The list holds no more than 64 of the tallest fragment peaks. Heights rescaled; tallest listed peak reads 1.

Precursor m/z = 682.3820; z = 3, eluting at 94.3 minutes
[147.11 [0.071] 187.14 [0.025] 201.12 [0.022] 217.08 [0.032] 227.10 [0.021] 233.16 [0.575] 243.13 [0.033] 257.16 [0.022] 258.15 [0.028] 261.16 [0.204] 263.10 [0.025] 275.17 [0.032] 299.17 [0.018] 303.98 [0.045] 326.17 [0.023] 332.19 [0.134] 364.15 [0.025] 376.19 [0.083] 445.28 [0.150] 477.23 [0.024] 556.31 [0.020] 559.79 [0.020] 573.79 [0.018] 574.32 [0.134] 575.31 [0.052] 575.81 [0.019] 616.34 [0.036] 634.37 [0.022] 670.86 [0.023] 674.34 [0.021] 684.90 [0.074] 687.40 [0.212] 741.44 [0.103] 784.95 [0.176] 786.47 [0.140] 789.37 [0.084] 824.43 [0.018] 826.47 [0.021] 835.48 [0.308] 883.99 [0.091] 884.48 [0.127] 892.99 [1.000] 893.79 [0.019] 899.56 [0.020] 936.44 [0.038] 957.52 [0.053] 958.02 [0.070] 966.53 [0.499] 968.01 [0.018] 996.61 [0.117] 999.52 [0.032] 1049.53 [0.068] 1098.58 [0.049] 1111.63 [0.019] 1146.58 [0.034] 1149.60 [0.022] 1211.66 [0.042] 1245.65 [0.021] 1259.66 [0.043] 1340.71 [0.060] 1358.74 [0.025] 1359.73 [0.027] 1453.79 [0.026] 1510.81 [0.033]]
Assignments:
147.11	y1 +K
275.17	y2 +Q
332.19	y3 +G
445.28	y4 +L
574.32	y5 +E
687.40	y6 +I
786.47	y7 +V
899.56	y8 +L
996.61	y9 +P
1111.63	y10 +D
634.37	y11++ +R
684.90	y12++ +T
741.44	y13++ +L
784.95	y14++ +S
835.48	y15++ +T
892.99	y16++ +D
966.53	y17++ +F
261.16	b2 +IF
376.19	b3 +D
477.23	b4 +T
1049.53	b9
1146.58	b10 +P
573.79	b10++
1259.66	b11 +L
1358.74	b12 +V
257.16	y2-H2O
258.15	y2-NH3
826.47	y15-H2O++
883.99	y16-H2O++
884.48	y16-NH3++
957.52	y17-H2O++
1340.71	b12-H2O
1453.79	b13-H2O
233.16	a2
201.12	internal SL
217.08	internal DT
243.13	internal IE
263.10	internal FD
299.17	internal LGQ
326.17	internal DPL
364.15	internal FDT
958.02	y17-H2O++ iso1
Leading candidate: IFDTSLTRDPLVIELGQK
Estimated probability: 0.99
Elemental formula: C92H153N23O29
Calculated mass: 2044.1205 Da
Error: +1.8 ppm
Matched intensity: 88%
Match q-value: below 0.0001
From protein: Peptidyl-prolyl cis-trans isomerase FKBP11 (FKBP11, Q2YDL5)
Location: 75-92
Organism: Bos taurus
Precursor neutral mass: 2044.124 Da
Order not fixed by the main ion series: none

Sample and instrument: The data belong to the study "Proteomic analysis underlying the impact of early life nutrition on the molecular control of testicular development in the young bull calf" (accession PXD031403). This one is from Bos taurus. Recorded for this sample: material: testes parenchyma. The digesting enzyme was trypsin. Acquisition: HCD on Q Exactive.